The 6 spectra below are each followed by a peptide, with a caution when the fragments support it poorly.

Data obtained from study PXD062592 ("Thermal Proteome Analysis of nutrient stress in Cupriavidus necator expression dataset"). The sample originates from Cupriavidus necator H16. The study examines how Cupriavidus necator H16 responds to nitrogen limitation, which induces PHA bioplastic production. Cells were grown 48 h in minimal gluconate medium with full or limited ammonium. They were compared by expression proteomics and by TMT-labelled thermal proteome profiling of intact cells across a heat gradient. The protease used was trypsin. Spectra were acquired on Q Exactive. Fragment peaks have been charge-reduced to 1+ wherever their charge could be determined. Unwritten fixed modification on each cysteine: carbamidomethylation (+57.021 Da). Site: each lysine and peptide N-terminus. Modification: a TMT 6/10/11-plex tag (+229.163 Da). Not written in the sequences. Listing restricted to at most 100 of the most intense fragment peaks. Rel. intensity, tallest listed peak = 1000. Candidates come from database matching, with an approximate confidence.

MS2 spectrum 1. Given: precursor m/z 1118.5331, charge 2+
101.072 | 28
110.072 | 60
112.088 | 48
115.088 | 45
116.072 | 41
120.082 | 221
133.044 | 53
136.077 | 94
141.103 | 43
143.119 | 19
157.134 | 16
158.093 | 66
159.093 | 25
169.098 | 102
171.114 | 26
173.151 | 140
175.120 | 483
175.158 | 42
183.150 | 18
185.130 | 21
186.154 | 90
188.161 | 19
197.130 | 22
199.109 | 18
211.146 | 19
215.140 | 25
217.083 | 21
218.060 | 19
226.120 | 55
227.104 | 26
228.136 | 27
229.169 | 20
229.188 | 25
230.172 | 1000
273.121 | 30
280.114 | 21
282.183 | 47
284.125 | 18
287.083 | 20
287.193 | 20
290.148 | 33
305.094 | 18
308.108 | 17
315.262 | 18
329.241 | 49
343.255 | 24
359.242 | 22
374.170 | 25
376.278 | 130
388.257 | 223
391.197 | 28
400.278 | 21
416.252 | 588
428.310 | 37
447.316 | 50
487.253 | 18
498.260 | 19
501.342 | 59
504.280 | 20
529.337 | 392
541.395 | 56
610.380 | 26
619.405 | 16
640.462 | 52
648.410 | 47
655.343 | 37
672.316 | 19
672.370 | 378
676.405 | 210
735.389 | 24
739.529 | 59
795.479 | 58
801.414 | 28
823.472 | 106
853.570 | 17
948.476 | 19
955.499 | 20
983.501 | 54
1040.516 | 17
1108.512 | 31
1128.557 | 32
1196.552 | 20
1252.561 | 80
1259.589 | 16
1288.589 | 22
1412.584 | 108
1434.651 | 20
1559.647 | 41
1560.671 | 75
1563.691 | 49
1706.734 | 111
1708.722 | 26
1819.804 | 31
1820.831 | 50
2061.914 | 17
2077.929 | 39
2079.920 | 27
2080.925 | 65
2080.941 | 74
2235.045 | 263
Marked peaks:
m/z 175.120: y1 +R
m/z 290.148: y2 +D
m/z 391.197: y3 +T
m/z 504.280: y4 +L
m/z 672.370: y6 +PA
m/z 801.414: y7 +E
m/z 948.476: y8 +F
m/z 1108.512: y9 +C
m/z 1252.561: y11 +GS
m/z 1412.584: y12 +C
m/z 1559.647: y13 +F
m/z 1706.734: y14 +F
m/z 1819.804: y15 +L
m/z 416.252: b1 +W
m/z 529.337: b2 +L
m/z 676.405: b3 +F
m/z 823.472: b4 +F
m/z 983.501: b5 +C
m/z 1040.516: b6 +G
m/z 1434.651: b9 +SCF
m/z 1563.691: b10 +E
m/z 158.093: y1-17
m/z 273.121: y2-17
m/z 374.170: y3-17
m/z 487.253: y4-17
m/z 655.343: y6-17
m/z 388.257: a1
m/z 501.342: a2
m/z 648.410: a3
m/z 795.479: a4
m/z 141.103: internal PA-28
m/z 157.134: internal AL-28
m/z 169.098: internal PA
m/z 185.130: internal AL
m/z 197.130: internal LT-18
m/z 199.109: internal EP-28
m/z 215.140: internal LT
m/z 217.083: internal TD
m/z 218.060: internal CG
m/z 227.104: internal EP
m/z 280.114: internal FC-28
m/z 282.183: internal PAL
m/z 287.083: internal CGS-18
m/z 305.094: internal CGS
m/z 308.108: internal FC
m/z 498.260: internal PALTD
m/z 112.088: imm R-17
m/z 120.082: imm F
m/z 133.044: imm C(cam)
m/z 159.093: imm W
m/z 230.172: cleaved tag
Candidates, best first:
- WLFFCGSCFEPALTDR picked at isotope +1, 0.99

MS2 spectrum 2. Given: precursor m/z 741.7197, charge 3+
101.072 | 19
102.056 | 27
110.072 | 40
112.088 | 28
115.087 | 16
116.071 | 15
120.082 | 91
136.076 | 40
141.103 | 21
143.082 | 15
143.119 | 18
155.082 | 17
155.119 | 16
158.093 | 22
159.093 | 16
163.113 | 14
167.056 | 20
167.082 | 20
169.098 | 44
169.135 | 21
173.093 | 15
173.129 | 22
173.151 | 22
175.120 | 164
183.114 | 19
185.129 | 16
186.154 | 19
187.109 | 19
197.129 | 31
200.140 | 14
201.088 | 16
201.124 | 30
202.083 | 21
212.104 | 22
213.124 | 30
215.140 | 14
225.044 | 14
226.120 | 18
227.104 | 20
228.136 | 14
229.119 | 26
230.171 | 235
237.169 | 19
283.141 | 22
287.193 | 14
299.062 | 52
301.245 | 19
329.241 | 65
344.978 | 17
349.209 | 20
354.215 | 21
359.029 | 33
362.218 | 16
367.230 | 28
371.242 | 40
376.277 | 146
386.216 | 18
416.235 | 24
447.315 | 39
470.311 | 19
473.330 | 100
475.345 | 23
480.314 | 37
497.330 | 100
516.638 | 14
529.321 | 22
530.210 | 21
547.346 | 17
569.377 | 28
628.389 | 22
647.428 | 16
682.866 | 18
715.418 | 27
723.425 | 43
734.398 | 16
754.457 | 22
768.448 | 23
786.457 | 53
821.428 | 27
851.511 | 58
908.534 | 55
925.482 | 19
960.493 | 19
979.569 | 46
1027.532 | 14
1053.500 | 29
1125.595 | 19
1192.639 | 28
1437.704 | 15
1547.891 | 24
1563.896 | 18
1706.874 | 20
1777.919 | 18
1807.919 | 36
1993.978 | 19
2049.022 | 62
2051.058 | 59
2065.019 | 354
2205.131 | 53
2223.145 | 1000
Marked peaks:
m/z 175.120: y1 +R
m/z 1437.704: y14
m/z 1807.919: y18
m/z 287.193: b1 +G
m/z 416.235: b2 +E
m/z 529.321: b3 +L
m/z 628.389: b4 +V
m/z 715.418: b5 +S
m/z 786.457: b6 +A
m/z 1192.639: b10
m/z 1706.874: b15
m/z 1777.919: b16 +A
m/z 2049.022: b19 +AAE
m/z 158.093: y1-17
m/z 768.448: b6-18
m/z 2223.145: p
m/z 102.056: imm E
m/z 112.088: imm R-17
m/z 230.171: cleaved tag
Candidates, best first:
- GELVSAIAAEAELSNAAAER with a sodium ion in place of a proton (+21.982 Da); the site is not settled, 0.40

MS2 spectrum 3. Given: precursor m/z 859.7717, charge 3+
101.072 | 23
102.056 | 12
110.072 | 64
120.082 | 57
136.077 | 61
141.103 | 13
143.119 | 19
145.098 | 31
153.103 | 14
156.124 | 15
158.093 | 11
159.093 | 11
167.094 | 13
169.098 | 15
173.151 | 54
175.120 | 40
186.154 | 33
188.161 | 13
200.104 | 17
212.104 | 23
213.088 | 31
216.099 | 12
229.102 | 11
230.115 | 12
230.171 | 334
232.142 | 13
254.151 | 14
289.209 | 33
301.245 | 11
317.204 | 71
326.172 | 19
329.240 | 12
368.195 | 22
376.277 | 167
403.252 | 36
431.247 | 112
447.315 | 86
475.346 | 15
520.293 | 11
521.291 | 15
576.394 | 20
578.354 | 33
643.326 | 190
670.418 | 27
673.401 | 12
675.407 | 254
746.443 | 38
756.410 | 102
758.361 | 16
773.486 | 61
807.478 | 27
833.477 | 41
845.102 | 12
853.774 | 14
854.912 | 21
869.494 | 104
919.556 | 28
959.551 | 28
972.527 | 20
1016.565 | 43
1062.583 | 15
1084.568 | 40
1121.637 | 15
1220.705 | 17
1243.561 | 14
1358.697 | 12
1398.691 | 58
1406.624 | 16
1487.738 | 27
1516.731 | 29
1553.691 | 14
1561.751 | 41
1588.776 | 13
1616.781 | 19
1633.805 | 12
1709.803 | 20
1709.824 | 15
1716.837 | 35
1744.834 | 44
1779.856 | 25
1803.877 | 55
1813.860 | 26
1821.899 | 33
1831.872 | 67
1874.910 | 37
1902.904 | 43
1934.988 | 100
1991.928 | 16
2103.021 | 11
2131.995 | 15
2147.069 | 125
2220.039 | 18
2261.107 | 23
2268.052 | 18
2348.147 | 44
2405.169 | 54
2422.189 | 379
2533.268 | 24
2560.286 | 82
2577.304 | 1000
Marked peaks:
m/z 376.277: y1 +K
m/z 447.315: y2 +A
m/z 578.354: y3 +M
m/z 675.407: y4 +P
m/z 746.443: y5 +A
m/z 833.477: y6 +S
m/z 1062.583: y8 +TQ
m/z 1398.691: y12
m/z 1561.751: y13 +Y
m/z 854.912: y14^2 +F
m/z 1821.899: y15 +I
m/z 1934.988: y16 +I
m/z 2147.069: y18 +PD
m/z 2261.107: y19 +N
m/z 317.204: b1 +S
m/z 431.247: b2 +N
m/z 643.326: b4 +PD
m/z 756.410: b5 +I
m/z 869.494: b6 +I
m/z 1016.565: b7 +F
m/z 1616.781: b13
m/z 1744.834: b14 +Q
m/z 1831.872: b15 +S
m/z 1902.904: b16 +A
m/z 1813.860: b15-18
m/z 289.209: a1
m/z 403.252: a2
m/z 1588.776: a13
m/z 1716.837: a14
m/z 1803.877: a15
m/z 1874.910: a16
m/z 853.774: p-18^3
m/z 2577.304: p
m/z 326.172: internal PDI
m/z 101.072: imm Q
m/z 120.082: imm F
m/z 136.077: imm Y
m/z 230.171: cleaved tag
Candidates, best first:
- SNPDIIFYGGAETQSAPMAK, carrying a sodium ion in place of a proton (+21.982 Da) at an undetermined site, 0.90

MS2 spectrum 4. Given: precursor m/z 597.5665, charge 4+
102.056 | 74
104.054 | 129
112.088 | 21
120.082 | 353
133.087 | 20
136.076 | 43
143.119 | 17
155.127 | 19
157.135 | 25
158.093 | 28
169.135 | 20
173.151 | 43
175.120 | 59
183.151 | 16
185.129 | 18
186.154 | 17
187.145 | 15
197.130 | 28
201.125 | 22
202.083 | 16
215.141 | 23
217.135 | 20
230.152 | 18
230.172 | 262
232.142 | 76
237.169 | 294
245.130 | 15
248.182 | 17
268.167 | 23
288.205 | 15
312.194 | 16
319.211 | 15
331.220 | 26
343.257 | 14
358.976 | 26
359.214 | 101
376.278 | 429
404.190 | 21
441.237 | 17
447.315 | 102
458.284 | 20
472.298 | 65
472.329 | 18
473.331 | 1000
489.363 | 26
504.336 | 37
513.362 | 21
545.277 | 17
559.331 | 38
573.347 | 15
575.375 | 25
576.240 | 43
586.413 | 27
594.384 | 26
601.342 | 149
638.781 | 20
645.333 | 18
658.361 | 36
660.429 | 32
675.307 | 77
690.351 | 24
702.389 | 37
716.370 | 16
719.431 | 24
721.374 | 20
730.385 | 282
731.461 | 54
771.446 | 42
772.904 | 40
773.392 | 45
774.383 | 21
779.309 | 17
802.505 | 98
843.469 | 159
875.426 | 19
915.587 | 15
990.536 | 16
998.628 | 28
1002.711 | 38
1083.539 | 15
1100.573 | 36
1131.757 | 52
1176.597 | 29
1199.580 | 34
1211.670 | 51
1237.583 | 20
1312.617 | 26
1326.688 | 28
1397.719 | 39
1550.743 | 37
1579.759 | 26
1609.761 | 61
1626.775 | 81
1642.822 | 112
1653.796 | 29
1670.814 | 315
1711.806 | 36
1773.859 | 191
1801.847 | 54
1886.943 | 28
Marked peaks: -
Candidates, best first: unassigned

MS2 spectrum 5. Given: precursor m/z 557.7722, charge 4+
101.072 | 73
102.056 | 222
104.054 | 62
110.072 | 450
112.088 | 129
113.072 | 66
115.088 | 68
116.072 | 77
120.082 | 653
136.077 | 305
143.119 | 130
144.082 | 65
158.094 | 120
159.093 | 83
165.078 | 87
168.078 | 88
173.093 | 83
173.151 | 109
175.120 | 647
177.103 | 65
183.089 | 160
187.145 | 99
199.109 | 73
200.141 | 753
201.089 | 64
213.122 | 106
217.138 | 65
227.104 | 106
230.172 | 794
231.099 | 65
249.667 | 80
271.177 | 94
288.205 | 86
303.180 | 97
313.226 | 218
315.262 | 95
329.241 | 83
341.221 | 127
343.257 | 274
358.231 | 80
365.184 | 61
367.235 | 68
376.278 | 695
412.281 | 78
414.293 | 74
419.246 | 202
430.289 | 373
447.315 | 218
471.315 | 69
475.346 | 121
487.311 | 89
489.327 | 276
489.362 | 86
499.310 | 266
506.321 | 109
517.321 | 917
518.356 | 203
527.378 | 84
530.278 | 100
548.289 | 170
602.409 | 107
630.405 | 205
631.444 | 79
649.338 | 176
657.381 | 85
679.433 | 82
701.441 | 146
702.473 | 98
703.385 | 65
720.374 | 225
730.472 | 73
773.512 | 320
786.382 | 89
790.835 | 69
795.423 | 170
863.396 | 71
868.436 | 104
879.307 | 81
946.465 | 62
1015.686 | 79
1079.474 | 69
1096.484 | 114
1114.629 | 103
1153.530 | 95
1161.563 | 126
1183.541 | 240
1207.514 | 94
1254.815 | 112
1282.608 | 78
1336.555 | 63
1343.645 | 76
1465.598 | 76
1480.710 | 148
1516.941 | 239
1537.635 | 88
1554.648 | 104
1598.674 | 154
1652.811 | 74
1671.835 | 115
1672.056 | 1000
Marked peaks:
m/z 175.120: y1 +R
m/z 288.205: y2 +I
m/z 419.246: y3 +M
m/z 548.289: y4 +E
m/z 649.338: y5 +T
m/z 720.374: y6 +A
m/z 946.465: y8 +PE
m/z 1598.674: y14
m/z 343.257: b1 +L
m/z 430.289: b2 +S
m/z 517.321: b3 +S
m/z 630.405: b4 +I
m/z 701.441: b5 +A
m/z 868.436: b6 +E(+37.95)
m/z 1183.541: b9 +EEG
m/z 1282.608: b10 +V
m/z 158.094: y1-17
m/z 271.177: y2-17
m/z 530.278: y4-18
m/z 790.835: y14-18^2
m/z 412.281: b2-18
m/z 499.310: b3-18
m/z 315.262: a1
m/z 489.327: a3
m/z 602.409: a4
m/z 102.056: imm E
m/z 104.054: imm M
m/z 112.088: imm R-17
m/z 230.172: cleaved tag
Candidates, best first:
- LSSIAEEEGVPEATEMIR with a calcium ion in place of two protons (+37.947 Da); the site is not settled, 0.90

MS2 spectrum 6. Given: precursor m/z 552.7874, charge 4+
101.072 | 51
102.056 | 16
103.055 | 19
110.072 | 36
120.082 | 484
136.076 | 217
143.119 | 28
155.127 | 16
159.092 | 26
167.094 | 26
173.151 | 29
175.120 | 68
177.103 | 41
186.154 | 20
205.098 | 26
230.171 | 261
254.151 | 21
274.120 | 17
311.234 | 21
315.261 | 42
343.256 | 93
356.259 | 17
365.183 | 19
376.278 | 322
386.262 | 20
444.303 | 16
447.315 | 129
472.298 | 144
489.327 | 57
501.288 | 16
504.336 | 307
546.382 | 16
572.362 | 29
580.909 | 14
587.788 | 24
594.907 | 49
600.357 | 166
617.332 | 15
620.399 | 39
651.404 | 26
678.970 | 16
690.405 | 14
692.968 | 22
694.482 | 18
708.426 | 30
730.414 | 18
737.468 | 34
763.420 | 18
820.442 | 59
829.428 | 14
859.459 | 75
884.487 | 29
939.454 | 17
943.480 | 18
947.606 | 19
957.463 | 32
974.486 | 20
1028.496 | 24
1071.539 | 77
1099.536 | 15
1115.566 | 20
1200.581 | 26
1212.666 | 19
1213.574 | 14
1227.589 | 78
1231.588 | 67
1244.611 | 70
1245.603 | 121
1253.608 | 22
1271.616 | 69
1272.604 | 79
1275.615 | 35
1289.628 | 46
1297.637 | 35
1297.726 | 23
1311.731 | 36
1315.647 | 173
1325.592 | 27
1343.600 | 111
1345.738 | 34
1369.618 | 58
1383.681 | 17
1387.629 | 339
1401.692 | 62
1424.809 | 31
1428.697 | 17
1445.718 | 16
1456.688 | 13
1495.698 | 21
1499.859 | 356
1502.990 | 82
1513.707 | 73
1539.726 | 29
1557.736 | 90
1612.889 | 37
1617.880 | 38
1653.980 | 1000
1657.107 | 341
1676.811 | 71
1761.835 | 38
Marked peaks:
m/z 376.278: y1 +K
m/z 447.315: y2 +A
m/z 504.336: y3 +G
m/z 651.404: y4 +F
m/z 708.426: y5 +G
m/z 974.486: y7 +D(+37.95)L
m/z 587.788: y9^2 +AE
m/z 1275.615: y10 +T
m/z 1445.718: y12 +GL
m/z 343.256: b1 +I
m/z 472.298: b2 +E
m/z 600.357: b3 +Q
m/z 763.420: b4 +Y
m/z 820.442: b5 +G
m/z 1387.629: b10
m/z 1557.736: b12 +LG
m/z 1761.835: b14 +FG
m/z 957.463: y7-17
m/z 1428.697: y12-17
m/z 1369.618: b10-18
m/z 1539.726: b12-18
m/z 315.261: a1
m/z 444.303: a2
m/z 572.362: a3
m/z 101.072: imm Q
m/z 102.056: imm E
m/z 120.082: imm F
m/z 136.076: imm Y
m/z 230.171: cleaved tag
Candidates, best first:
- IEQYGLTAEDLGFGAK with a calcium ion in place of two protons (+37.947 Da) (unlocalised), 0.90